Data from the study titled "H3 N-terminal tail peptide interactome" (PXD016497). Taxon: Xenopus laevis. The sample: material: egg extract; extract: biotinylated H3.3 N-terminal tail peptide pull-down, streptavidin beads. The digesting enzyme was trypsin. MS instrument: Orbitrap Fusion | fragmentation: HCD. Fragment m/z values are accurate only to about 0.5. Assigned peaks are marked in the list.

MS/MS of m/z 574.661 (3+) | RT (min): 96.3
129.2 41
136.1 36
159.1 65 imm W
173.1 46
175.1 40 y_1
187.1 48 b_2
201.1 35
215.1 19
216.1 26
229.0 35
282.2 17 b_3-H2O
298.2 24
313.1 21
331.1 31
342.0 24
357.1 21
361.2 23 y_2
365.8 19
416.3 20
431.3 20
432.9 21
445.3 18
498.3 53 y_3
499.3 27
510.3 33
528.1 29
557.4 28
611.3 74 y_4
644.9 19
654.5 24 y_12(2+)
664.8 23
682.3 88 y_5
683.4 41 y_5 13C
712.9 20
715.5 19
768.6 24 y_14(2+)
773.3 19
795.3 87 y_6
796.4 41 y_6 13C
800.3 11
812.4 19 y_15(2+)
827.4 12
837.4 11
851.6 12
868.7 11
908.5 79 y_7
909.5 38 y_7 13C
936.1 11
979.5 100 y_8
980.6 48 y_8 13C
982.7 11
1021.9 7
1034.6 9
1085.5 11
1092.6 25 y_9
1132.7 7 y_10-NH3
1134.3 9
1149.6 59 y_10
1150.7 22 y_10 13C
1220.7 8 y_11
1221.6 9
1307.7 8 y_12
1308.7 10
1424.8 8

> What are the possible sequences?
1) VSLDSAGLALLALHWR	secure

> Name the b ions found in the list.
b2.

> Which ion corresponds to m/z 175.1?
m/z 175.1 = y_1; the last residue (R), charge 1+.